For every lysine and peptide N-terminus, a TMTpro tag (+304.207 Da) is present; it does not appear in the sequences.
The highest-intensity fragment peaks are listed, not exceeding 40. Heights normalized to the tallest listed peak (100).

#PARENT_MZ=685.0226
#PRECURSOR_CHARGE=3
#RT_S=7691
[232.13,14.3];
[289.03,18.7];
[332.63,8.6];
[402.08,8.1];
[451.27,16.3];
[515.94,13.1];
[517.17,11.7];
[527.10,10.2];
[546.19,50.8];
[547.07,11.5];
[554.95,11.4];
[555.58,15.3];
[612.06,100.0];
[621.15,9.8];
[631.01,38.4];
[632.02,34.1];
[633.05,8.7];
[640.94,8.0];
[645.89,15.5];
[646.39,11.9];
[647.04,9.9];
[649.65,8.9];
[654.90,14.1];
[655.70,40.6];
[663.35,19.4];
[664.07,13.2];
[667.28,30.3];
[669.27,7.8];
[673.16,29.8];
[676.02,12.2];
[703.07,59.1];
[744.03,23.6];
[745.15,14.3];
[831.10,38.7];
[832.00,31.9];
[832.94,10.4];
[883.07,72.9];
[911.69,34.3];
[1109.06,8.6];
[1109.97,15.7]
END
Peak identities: 289.03 [y3], 402.08 [y4], 515.94 [y5], 631.01 [y6], 744.03 [y7], 831.10 [y8], 664.07 [b3], 332.63 [b3 2+], 555.58 [b8 2+], 612.06 [b9 2+], 655.70 [b10 2+], 883.07 [b14 2+], 911.69 [b15 2+], 546.19 [b8-H2O 2+], 745.15 [y7 13C]
Assignment: M(ox)VIADDSGLSIDNLGGR
Conf.: 0.99
Modified residues: oxidation on M1 | Formula: C79[13C]7H146N22[15N]2O31S | Calculated monoisotopic mass: 2052.0482 Da | Error: -1.1 ppm | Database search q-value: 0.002

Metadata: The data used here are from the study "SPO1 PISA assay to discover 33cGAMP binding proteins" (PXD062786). Source organism: Bacillus phage SPO1. Experimental condition: material: phage-infected cell lysate; extract: soluble protein after heat treatment (PISA); multiplexed conditions: buffer control, 3′3′-cGAMP 200 µM, 3′3′-cGG 200 µM; heat gradient 48–58 °C. The protease here was trypsin. Tandem mass spectra were obtained on Orbitrap Eclipse by means of CID fragmentation. Fragment masses are of low resolution, good to about 0.5 m/z.